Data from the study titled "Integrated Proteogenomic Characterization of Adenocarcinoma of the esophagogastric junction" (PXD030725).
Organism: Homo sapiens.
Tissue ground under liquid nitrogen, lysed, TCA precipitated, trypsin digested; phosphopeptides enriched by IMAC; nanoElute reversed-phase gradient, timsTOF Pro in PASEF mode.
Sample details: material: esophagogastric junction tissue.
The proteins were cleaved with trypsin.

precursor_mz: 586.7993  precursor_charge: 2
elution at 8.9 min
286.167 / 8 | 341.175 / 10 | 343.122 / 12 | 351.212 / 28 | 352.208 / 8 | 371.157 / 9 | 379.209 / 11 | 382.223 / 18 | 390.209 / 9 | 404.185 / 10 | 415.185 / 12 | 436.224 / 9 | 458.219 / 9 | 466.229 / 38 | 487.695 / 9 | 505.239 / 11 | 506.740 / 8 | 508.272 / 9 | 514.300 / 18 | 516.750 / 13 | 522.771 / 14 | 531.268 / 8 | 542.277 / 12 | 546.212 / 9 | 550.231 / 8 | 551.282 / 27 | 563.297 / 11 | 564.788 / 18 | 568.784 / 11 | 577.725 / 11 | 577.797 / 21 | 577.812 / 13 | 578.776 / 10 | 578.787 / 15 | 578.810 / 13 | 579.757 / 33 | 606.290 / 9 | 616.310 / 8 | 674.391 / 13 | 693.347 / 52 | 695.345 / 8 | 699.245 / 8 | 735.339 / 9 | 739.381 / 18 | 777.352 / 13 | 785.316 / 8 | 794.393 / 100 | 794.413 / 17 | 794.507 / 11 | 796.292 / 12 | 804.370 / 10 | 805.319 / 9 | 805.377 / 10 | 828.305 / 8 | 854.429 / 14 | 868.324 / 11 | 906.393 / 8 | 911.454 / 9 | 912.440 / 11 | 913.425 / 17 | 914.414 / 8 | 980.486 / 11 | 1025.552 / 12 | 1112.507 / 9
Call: AGIHTSGSLSSR
Confidence in the match: 0.99
Alternatives: none found
Modified residues: none
Molecular formula: C47H81N17O18
Calculated mass: 1171.5945 Da
Cleavages seen: 6 of 11
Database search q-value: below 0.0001
Protein match: Protein Aster-A (GRAMD1A, Q96CP6)
Location: 579-590
Neutral mass: 1171.584 Da
Stretches of unproven order: S6-S10, S11-R12
Peaks accounted for:
351.212,a4
379.209,b4
466.229,y9^2+
522.771,y10^2+
542.277,y11-H2O^2+
551.282,y11^2+
577.797,parent-H2O^2+
606.290,b7-H2O
693.347,y7
794.393,y8
911.454,b10